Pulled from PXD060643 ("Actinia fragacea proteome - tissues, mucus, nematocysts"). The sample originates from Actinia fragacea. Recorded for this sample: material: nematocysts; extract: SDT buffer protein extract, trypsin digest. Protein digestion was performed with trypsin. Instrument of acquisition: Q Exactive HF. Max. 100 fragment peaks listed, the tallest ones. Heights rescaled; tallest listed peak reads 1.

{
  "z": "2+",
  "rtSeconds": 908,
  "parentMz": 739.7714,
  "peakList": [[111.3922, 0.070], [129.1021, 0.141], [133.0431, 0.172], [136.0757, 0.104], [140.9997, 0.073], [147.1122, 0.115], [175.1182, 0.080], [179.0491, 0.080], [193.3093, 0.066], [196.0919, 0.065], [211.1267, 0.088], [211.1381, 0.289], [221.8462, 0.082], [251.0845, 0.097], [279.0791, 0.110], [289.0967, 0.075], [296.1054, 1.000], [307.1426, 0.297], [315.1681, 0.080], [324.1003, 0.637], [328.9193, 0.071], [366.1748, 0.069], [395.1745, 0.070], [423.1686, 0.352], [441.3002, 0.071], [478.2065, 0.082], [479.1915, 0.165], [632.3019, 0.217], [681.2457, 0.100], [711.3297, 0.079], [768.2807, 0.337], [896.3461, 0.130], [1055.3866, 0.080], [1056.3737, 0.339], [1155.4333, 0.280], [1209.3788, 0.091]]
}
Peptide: C(cam)YVC(cam)QSSDGN(deam)C(cam)K [0.95]
Modifications: carbamidomethylation on C1, carbamidomethylation on C4, deamidation on N10 and carbamidomethylation on C11
Share of listed intensity explained: 69%
Bonds covered: 8 of 11
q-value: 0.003
Labelled peaks: 147.1122 [y1]; 307.1426 [y2]; 479.1915 [y4]; 681.2457 [y6]; 768.2807 [y7]; 896.3461 [y8]; 1056.3737 [y9]; 1155.4333 [y10]; 324.1003 [b2]; 423.1686 [b3]; 129.1021 [y1-H2O]; 133.0431 [a1]; 296.1054 [a2]; 395.1745 [a3]; 289.0967 [int(C(cam)Q)]; 136.0757 [Imm-Y]